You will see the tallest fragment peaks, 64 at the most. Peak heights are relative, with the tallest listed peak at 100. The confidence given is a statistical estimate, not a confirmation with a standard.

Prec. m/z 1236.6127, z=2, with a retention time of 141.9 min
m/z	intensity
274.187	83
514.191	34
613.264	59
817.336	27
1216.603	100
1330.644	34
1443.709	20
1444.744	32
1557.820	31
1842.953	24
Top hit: [Gln->pyro-Glu]-QAFDSVGEVLLNPANVNAGFGDVR - weak
Peak labels: y12 at 1216.603, y2 at 274.187, b6-H2O at 613.264, y13 at 1330.644, b5-H2O at 514.191, b8 at 817.336, y14 at 1443.709

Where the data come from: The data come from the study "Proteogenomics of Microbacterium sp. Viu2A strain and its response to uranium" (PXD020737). Species sampled: Microbacterium sp. Peptides were produced with trypsin as the protease. Instrument for these spectra: Q Exactive HF.